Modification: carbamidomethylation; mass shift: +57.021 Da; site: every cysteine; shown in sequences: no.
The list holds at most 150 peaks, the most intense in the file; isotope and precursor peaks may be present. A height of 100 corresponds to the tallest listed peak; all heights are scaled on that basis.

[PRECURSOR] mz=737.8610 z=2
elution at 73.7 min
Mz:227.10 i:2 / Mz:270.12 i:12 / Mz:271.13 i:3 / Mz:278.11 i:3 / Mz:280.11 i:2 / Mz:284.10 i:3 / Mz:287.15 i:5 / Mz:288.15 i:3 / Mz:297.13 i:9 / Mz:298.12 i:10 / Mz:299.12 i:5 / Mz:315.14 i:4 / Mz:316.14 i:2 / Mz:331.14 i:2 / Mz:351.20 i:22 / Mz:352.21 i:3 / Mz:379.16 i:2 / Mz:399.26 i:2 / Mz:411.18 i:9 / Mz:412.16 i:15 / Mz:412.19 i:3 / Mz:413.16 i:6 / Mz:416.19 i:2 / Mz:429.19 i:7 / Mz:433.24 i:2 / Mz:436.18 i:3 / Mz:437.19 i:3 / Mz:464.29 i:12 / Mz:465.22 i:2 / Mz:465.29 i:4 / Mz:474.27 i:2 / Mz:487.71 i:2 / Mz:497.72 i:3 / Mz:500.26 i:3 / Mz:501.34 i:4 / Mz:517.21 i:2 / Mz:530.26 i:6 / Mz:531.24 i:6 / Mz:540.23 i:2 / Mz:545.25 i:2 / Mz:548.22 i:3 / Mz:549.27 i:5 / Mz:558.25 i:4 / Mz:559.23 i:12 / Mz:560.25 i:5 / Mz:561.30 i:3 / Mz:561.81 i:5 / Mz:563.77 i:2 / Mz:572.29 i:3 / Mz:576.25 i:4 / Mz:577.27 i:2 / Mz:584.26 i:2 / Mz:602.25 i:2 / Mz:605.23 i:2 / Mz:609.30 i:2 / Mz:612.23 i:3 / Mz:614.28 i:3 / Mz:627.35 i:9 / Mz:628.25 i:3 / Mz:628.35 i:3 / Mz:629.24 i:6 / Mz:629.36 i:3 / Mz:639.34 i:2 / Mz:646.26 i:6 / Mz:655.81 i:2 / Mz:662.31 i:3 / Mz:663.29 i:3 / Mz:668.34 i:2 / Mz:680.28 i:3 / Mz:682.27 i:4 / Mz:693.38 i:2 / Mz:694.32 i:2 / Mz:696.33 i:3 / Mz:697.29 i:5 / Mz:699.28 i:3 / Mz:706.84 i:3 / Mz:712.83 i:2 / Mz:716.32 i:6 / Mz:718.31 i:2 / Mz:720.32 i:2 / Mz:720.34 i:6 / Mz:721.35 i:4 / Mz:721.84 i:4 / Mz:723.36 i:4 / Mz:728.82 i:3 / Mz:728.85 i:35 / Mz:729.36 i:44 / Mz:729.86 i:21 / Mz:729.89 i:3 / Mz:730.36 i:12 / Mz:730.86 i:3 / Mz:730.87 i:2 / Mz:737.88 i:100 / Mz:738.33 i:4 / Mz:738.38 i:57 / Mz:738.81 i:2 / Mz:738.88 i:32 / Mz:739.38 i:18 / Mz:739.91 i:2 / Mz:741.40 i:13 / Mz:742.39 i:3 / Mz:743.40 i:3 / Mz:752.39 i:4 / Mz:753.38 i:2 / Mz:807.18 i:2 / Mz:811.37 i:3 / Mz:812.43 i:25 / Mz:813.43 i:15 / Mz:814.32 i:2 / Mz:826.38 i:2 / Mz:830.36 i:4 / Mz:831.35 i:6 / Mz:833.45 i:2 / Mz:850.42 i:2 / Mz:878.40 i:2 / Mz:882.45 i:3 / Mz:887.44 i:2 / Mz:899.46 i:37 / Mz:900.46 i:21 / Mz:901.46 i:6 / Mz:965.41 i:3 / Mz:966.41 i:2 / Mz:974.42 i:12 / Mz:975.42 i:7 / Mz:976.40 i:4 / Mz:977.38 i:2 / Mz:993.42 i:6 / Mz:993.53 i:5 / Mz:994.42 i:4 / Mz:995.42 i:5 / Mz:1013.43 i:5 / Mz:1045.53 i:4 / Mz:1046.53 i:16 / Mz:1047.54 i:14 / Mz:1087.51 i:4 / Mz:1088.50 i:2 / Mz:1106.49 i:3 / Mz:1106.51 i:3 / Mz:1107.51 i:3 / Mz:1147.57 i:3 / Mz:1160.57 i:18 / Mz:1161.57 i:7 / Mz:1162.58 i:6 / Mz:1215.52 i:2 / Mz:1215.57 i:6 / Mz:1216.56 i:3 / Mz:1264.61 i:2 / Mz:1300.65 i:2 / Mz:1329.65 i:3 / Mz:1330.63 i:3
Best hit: QWNFSANYIFGK (firm, 99%)
PTMs: none; Chemical formula: C71H95N17O18; Precursor error: +2.3 ppm; Share of listed intensity explained: 49%; Backbone bonds with an ion: 8 of 11; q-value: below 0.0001; Observed mass: 1473.707 Da
Peak annotations:
mz,ion
351.20,y3
464.29,y4
627.35,y5
741.40,y6
812.43,y7
899.46,y8
1046.53,y9
1160.57,y10
315.14,b2
429.19,b3
576.25,b4
663.29,b5
882.45,y8-NH3
1329.65,y11-NH3
297.13,b2-H2O
298.12,b2-NH3
411.18,b3-H2O
412.16,b3-NH3
558.25,b4-H2O
559.23,b4-NH3
646.26,b5-NH3
716.32,b6-H2O
830.36,b7-H2O
831.35,b7-NH3
993.42,b8-H2O
1106.51,b9-H2O
1107.51,b9-NH3
287.15,a2
728.85,p-H2O++
278.11,int(NY)
436.18,int(SANY)
299.12,b2-NH3 M+1
352.21,y3 M+1
413.16,b3-NH3 M+1
465.29,y4 M+1
628.35,y5 M+1
729.36,p-H2O++ M+1
729.86,p-H2O++ M+2
730.36,p-H2O++ M+3
813.43,y7 M+1
900.46,y8 M+1
901.46,y8 M+2
994.42,b8-H2O M+1
995.42,b8-H2O M+2
1047.54,y9 M+1
1161.57,y10 M+1
1162.58,y10 M+2

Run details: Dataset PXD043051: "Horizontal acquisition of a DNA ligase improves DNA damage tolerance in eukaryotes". The sample derives from Adineta vaga. Experimental condition: material: whole animal soluble protein extract. The digesting enzyme was trypsin. Instrument = timsTOF Pro.